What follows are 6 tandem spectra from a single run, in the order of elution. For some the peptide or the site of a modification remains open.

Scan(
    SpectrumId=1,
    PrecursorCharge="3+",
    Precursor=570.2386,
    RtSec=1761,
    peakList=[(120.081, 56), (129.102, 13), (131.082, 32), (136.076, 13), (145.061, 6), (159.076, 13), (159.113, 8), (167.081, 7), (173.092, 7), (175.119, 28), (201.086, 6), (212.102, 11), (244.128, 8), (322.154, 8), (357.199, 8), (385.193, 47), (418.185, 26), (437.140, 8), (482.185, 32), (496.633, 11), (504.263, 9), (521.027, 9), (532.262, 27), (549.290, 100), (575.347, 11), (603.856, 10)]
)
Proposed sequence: unidentified

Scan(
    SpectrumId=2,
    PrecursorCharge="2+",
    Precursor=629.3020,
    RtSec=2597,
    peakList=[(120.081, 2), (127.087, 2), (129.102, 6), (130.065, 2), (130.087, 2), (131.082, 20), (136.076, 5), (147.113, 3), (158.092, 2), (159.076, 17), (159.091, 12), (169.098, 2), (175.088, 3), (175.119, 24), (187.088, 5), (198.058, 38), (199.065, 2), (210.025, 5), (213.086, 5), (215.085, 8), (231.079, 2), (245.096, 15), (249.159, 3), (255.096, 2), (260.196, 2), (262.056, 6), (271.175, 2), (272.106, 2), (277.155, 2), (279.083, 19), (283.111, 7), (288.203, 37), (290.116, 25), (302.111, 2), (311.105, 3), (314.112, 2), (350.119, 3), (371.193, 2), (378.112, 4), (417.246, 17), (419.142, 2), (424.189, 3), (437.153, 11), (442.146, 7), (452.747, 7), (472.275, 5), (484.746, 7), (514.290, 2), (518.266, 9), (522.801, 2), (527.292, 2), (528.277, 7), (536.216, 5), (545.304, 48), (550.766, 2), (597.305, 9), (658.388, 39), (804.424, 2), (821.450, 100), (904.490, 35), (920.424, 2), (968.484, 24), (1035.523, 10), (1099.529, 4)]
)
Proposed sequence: SAMM[Oxidation]YIQELR
ID confidence: near certain
Calculated monoisotopic mass: 1256.5893 Da
Order taken from the database: S1-A2
Assignments:
821.450: y6
545.304: y4
658.388: y5
288.203: y2
904.490: y7-CH4SO
290.116: b3
175.119: y1
968.484: y7
131.082: a2
279.083: int. MM[Oxidation]
417.246: y3
159.076: b2
437.153: b4
1035.523: y8-CH4SO
597.305: precursor-CH4SO²⁺
283.111: int. M[Oxidation]Y-CO
442.146: int. MM[Oxidation]Y
484.746: y7²⁺
528.277: y4-NH3
452.747: y7-CH4SO²⁺
136.076: immonium Y
536.216: b5-CH4SO
1099.529: y8
424.189: int. M[Oxidation]YI
350.119: int. AMM[Oxidation]
311.105: int. M[Oxidation]Y
249.159: int. YI-CO
371.193: int. IQE
527.292: y4-H2O
272.106: b3-H2O
804.424: y6-NH3
158.092: y1-NH3
419.142: b4-H2O
277.155: int. YI
271.175: y2-NH3

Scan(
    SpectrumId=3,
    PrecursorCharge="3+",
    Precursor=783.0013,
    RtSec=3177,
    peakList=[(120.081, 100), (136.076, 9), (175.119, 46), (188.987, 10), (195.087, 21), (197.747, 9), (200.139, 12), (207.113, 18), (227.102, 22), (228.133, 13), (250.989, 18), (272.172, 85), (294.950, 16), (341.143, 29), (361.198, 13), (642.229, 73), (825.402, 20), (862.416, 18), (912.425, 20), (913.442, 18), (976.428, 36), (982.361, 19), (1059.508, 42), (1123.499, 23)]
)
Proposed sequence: GHSAC[Carbamidomethyl]EPENLEFSSFM[Oxidation]FWR
ID confidence: very likely
Calculated monoisotopic mass: 2345.9834 Da
Order taken from the database: G1-H2, S3-E6, P7-N9, L10-E11, S13-F17
Assignments:
120.081: immonium F
642.229: b6
175.119: y1
1059.508: y8-CH4SO
976.428: y7
341.143: int. PEN
1123.499: y8
227.102: int. EP
195.087: b2
825.402: y6-CH4SO
982.361: b9
228.133: int. NL
361.198: y2
200.139: int. NL-CO

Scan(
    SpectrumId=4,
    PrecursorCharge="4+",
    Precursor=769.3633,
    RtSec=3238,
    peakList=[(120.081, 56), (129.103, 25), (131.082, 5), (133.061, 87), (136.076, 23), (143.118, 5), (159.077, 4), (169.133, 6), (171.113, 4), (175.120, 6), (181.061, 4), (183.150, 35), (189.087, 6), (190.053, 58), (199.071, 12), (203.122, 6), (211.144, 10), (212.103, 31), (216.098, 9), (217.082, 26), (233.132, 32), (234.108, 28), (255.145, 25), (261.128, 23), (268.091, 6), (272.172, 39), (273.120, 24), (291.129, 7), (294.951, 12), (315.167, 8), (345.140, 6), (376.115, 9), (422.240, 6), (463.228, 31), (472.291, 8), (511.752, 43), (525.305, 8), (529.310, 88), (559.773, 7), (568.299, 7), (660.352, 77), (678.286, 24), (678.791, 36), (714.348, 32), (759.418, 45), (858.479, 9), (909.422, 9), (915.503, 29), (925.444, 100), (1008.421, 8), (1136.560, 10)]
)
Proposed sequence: M[Oxidation]LSELKDEYDDLAESEQFGVVMGTVPR
ID confidence: very likely
Calculated monoisotopic mass: 3073.4260 Da
Order taken from the database: M1-L2, S3-D11, L12-F18, T24-V25
Assignments:
529.310: y5
660.352: y6
120.081: immonium F
759.418: y7
272.172: y2
678.791: b11²⁺ 13C
233.132: a2
915.503: y9
255.145: y2-NH3
678.286: b11²⁺
136.076: immonium Y
261.128: b2
858.479: y8
472.291: y4
345.140: int. SEQ
175.120: y1

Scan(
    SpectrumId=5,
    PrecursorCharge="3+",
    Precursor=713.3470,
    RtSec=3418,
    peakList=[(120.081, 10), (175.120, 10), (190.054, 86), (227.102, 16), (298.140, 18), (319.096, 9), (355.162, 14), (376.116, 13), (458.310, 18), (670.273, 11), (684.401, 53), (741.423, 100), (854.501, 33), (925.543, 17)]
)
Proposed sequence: [Acetyl]-M[Oxidation]EGPAEWGPEAALGPEAVLR
ID confidence: very likely
Calculated monoisotopic mass: 2137.0150 Da
Order taken from the database: P4-A11, P15-E16, A17-L19
Assignments:
741.423: y7
190.054: b1
684.401: y6
854.501: y8
458.310: y4
298.140: int. PAE
925.543: y9
227.102: int. PE
355.162: int. EGPA
376.116: b3
175.120: y1
319.096: b2

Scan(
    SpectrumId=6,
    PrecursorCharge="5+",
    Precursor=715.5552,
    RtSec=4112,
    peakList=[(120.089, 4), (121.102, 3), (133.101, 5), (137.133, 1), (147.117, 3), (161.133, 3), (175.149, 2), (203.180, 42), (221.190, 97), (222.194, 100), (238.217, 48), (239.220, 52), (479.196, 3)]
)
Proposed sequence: no peptide assigned

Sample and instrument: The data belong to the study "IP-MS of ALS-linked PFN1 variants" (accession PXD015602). Species: Homo sapiens. The digesting enzyme was trypsin. Note that the data were acquired on Q Exactive with HCD fragmentation.